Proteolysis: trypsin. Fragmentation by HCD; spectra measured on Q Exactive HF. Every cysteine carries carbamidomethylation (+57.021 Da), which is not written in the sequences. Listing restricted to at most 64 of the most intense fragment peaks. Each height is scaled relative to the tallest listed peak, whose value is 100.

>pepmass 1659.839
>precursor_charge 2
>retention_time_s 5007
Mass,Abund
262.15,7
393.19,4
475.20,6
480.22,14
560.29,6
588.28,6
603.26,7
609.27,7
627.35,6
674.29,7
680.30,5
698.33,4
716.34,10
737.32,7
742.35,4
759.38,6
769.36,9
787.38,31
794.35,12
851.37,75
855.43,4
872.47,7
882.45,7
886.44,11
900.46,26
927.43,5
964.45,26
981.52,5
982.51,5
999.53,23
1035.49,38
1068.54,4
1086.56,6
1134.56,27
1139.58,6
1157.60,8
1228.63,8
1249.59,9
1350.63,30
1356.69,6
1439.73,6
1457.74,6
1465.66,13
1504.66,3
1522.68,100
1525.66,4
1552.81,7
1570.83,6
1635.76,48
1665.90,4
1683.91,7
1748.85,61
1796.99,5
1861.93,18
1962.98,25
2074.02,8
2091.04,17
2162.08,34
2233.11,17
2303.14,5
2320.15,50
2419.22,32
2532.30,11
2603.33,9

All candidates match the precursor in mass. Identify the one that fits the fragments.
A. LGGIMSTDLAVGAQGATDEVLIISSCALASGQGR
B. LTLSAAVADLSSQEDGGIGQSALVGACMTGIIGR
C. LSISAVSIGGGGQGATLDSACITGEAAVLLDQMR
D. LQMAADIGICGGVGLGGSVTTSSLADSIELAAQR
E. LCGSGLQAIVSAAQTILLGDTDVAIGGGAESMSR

Selected: E, LCGSGLQAIVSAAQTILLGDTDVAIGGGAESMSR. Matched b and y ions stand at 0 for A, 2 for B, 5 for C, 0 for D and 40 for E.

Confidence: very high, 99%
What each peak is: 262.15 = y2 +SR, 393.19 = y3 +M, 480.22 = y4 +S, 609.27 = y5 +E, 680.30 = y6 +A, 737.32 = y7 +G, 794.35 = y8 +G, 851.37 = y9 +G, 964.45 = y10 +I, 1035.49 = y11 +A, 1134.56 = y12 +V, 1249.59 = y13 +D, 1350.63 = y14 +T, 1465.66 = y15 +D, 1522.68 = y16 +G, 1635.76 = y17 +L, 1748.85 = y18 +L, 1861.93 = y19 +I, 1962.98 = y20 +T, 2091.04 = y21 +Q, 2162.08 = y22 +A, 2233.11 = y23 +A, 2320.15 = y24 +S, 2419.22 = y25 +V, 2532.30 = y26 +I, 2603.33 = y27 +A, 475.20 = b5, 588.28 = b6 +L, 716.34 = b7 +Q, 787.38 = b8 +A, 900.46 = b9 +I, 999.53 = b10 +V, 1086.56 = b11 +S, 1157.60 = b12 +A, 1228.63 = b13 +A, 1356.69 = b14 +Q, 1457.74 = b15 +T, 1570.83 = b16 +I, 1683.91 = b17 +L, 1796.99 = b18 +L, 1504.66 = y16-18, 2074.02 = y21-17, 698.33 = b7-18, 769.36 = b8-18, 882.45 = b9-18, 981.52 = b10-18, 982.51 = b10-17, 1068.54 = b11-18, 1139.58 = b12-18, 1439.73 = b15-18, 1552.81 = b16-18, 1665.90 = b17-18, 560.29 = a6, 759.38 = a8, 872.47 = a9